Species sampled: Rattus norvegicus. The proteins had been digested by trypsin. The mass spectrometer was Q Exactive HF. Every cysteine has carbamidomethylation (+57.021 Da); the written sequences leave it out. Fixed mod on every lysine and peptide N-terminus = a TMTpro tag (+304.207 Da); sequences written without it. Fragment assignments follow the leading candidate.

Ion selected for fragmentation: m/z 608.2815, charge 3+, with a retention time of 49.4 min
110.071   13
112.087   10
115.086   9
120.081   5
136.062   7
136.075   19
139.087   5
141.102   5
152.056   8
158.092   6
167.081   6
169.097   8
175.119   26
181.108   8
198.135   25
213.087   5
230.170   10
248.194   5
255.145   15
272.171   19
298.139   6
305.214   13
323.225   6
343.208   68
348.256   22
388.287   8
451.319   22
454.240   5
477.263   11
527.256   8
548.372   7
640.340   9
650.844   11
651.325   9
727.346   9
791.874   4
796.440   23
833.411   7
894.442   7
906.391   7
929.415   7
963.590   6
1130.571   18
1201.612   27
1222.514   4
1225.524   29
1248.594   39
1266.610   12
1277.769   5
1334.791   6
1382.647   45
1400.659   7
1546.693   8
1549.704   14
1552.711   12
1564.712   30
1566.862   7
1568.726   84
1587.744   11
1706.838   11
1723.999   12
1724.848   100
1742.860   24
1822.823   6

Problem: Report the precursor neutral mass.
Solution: Multiplying (m/z − 1.00728) by 3 gives a neutral mass of 1821.823 Da.

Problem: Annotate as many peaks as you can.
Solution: 175.119: y1 +R; 272.171: y2 +P; 343.208: y3 +A; 477.263: b2 +GD; 651.325: b4 +SS; 929.415: b6 +YD; 158.092: y1-NH3; 255.145: y2-NH3; 527.256: y5-H3PO4; 640.340: y6-H3PO4; 796.440: y7-H3PO4; 1248.594: y11-H3PO4; 1382.647: b10-H3PO4; 727.346: b11-H3PO4 2+; 1822.823: precursor; 112.087: immonium R-NH3; 136.075: immonium Y; 305.214: whole tag

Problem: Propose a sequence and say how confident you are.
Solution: {"GDSSYDRLS[Phospho]DAPR": 0.99}

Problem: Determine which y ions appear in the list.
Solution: y1, y2 and y3.

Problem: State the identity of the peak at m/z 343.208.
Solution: The ion y3 gives the peak at m/z 343.208; it corresponds to the last 3 residues (APR), charge 1+.

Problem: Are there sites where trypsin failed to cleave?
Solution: The peptide has 1, after R7.